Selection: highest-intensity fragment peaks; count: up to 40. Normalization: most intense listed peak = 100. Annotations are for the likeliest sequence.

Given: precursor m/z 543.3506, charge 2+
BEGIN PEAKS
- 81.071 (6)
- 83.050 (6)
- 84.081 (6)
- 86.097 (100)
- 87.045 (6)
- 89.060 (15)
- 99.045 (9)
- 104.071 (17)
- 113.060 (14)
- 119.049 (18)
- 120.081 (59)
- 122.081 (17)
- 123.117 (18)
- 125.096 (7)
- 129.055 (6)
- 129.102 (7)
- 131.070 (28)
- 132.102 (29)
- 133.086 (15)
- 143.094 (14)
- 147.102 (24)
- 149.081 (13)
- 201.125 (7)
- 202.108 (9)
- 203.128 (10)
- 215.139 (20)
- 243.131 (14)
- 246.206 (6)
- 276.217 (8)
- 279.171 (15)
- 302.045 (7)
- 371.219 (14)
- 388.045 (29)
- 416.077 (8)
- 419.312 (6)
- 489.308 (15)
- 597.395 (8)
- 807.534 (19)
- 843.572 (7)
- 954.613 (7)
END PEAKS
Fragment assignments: y1 +L = 132.102, y2 +F = 279.171, y4 +PL = 489.308, y7 +LKI = 843.572, b5 = 597.395, b7 +PL = 807.534, a2 = 215.139, imm. K-NH3 = 84.081, imm. L/I = 86.097, imm. F = 120.081
Best hit: IELKIPLFL (99%)
Modifications: none
Chemical formula: C55H92N10O12
Calculated monoisotopic mass: 1084.6896 Da
Mass error: -2.7 ppm
Bond coverage: 4 of 8
From protein: E3 ubiquitin-protein ligase RNF213 (RNF213, Q63HN8)
Protein positions: 2759-2767
Protein's organism: Homo sapiens
Neutral mass: 1084.687 Da
Residues whose order the peaks leave open: I1-E2, L3-I5, P6-L7

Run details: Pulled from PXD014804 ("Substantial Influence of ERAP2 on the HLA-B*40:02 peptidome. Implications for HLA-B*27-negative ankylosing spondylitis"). Taxonomy: Homo sapiens. HLA class I peptides immunopurified from 1x10^9 cells with W6/32 antibody, eluted with 1% TFA, 5 kDa filtered; Reprosil C18-Aqua capillary column, 180 min 7-40% acetonitrile gradient, Q Exactive Plus data-dependent MS/MS. Sample preparation did not include digestion with a protease. The spectra were recorded with HCD fragmentation.